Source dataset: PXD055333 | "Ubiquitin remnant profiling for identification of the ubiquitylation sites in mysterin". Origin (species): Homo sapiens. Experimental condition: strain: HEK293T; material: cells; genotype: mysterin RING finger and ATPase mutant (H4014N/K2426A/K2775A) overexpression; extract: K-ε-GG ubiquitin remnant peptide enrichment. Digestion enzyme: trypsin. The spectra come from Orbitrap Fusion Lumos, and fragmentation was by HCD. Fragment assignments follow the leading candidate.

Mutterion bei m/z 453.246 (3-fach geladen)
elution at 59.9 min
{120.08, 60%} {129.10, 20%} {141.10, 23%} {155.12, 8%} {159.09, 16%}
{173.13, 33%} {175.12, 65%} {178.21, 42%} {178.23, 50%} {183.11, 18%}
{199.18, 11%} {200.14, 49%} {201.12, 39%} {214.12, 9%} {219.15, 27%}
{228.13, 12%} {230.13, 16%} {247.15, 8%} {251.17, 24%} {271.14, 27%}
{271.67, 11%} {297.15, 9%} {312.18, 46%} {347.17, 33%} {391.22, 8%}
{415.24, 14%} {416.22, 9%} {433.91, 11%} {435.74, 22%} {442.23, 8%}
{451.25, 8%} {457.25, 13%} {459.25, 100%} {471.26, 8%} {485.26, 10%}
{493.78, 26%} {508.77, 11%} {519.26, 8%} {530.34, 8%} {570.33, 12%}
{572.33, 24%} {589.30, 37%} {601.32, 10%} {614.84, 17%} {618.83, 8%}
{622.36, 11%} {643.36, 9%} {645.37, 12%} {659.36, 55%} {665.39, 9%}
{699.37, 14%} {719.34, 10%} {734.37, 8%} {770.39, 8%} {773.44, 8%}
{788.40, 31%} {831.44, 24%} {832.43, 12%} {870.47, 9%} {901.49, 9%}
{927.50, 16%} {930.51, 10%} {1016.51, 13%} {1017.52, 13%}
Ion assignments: y1 +R (175.12); y2 +H (312.18); y3 +F (459.25); y3++ (230.13); y4 +L (572.33); y5 +S (659.36); y6 +E (788.40); y7 +L (901.49); y7++ (451.25); y8 +D (1016.51); y8++ (508.77); b3 +VK(+114.04)D (457.25); b4 +L (570.33); b5 +E (699.37); y3-NH3 (442.23); y6-H2O (770.39); int. K(+114.04)DL (471.26); immonium F (120.08); y8 M+1 (1017.52)
Best hit: VK(+114.04)DLESLFHR
Probability: 0.99
Other possibilities: -
Modified residues: a diglycine remnant of ubiquitin on K2; Molecular formula: C60H96N18O18; Calculated mass: 1356.7150 Da; Matched intensity: 39%; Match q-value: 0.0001; From protein: Lamin-B2 (LMNB2, Q03252); Protein positions: 149-158; Measured neutral mass: 1356.716 Da; Residues the ladder does not order: V1-K2